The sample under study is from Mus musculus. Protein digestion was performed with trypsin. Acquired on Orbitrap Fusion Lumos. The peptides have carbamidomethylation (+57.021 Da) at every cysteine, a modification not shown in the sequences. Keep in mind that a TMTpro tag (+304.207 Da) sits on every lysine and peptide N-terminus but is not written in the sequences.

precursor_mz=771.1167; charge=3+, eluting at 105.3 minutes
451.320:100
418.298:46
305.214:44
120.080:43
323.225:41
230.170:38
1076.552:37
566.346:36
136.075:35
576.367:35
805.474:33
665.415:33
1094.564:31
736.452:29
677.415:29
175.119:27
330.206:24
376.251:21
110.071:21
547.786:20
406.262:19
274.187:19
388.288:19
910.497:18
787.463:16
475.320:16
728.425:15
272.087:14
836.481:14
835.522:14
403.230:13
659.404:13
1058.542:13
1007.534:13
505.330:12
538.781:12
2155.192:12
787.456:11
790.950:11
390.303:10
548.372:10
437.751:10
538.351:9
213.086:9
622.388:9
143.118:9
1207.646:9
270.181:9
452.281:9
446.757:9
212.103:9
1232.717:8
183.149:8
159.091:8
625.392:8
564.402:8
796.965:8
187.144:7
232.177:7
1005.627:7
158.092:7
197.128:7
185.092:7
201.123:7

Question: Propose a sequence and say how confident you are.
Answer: ISATQSDSLVGIVAVDK
ID confidence: secure, 99%

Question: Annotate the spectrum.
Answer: {"201.12": "internal SL", "270.18": "internal LVG", "305.21": "intact tag", "390.30": "a1", "418.30": "b1", "451.32": "y1", "505.33": "b2", "548.37": "a3", "566.35": "y2", "576.37": "b3", "659.40": "b4-H2O", "665.42": "y3", "677.42": "b4", "736.45": "y4", "787.46": "b5-H2O", "805.47": "b5", "835.52": "y5", "1005.63": "y7", "1007.53": "b7", "1076.55": "b8-H2O", "1094.56": "b8", "1207.65": "b9"}

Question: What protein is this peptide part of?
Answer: CD109 antigen (Cd109, Q8R422), residues 580 to 596.